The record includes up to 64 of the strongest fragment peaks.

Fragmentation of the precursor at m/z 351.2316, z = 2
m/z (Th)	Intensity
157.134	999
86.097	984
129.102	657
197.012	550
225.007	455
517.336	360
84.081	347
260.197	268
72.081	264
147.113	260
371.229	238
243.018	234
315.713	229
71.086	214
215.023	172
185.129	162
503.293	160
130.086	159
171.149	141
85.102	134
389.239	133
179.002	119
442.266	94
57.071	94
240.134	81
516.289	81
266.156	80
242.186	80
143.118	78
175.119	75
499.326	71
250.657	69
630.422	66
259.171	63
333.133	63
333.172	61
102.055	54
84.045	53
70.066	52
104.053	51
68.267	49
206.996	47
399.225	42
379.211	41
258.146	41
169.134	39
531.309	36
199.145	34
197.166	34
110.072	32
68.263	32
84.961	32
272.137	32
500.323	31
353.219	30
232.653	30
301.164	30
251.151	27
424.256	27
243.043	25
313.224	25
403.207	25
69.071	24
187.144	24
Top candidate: ALVSALK [secure]
PTMs: none | Formula: C32H60N8O9 | Precursor error: +0.5 ppm | Intensity explained: 60% | Species: Staphylococcus aureus | Neutral mass: 700.449 Da | Order not shown by the fragments: V3-S4
Fragment matches:
157.134 a2
86.097 immonium L/I
129.102 y1-H2O
517.336 y5
84.081 immonium K-NH3
260.197 y2
72.081 immonium V
147.113 y1
371.229 b4
315.713 y6²⁺
185.129 b2
130.086 y1-NH3
442.266 b5
240.134 VSA-H2O internal
242.186 y2-H2O
499.326 y5-H2O
250.657 y5-NH3²⁺
630.422 y6
259.171 y5²⁺
258.146 VSA internal
353.219 b4-H2O
424.256 b5-H2O
313.224 y3-H2O

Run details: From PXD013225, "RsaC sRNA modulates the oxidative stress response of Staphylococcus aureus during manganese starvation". organism=Staphylococcus aureus. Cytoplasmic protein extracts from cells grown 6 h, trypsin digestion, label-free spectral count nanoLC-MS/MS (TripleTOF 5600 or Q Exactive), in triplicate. Sample conditions: material: cytoplasmic proteins; method: label-free nanoLC-MS/MS. Digestion enzyme: trypsin.